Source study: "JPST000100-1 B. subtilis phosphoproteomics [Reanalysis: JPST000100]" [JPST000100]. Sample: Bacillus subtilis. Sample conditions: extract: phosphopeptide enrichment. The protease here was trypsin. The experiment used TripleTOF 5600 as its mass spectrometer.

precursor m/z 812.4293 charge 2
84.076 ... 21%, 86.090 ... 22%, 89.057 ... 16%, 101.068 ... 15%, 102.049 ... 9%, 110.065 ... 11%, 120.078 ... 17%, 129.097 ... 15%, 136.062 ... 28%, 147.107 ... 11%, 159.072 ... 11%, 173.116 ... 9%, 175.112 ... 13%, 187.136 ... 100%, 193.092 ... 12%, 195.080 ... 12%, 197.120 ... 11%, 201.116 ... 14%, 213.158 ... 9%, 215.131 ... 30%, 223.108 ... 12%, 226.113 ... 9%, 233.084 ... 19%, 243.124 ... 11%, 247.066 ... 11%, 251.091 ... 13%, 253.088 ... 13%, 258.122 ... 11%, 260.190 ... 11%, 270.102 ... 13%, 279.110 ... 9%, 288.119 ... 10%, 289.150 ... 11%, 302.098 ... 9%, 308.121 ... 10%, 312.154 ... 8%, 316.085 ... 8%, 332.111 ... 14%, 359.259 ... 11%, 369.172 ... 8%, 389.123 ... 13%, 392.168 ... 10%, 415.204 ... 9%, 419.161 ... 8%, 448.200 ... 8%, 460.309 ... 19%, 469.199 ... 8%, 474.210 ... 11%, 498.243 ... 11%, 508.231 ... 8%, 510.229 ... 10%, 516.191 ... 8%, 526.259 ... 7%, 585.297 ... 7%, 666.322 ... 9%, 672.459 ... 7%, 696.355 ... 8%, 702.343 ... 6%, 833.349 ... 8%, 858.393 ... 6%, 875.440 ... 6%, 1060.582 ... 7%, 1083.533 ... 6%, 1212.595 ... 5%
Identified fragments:
* 359.259 = y3
* 460.309 = y4
* 672.459 = y6
* 1060.582 = y10
* 696.355 = y13-H2O(2+)
Plausible peptides:
- TLEGYSADDLVTVLK (0.90)
Modified residues: none
Molecular formula: C72H118N16O26
Calculated mass: 1622.8403 Da
Error: +2.3 ppm
Backbone bonds with an ion: 4 of 14
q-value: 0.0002
Protein match: Lactate utilization protein C (lutC, O32259)
Organism: Bacillus subtilis
Observed mass: 1622.844 Da
Stretches of unproven order: T1-Y5, S6-D9, L10-V11, V13-K15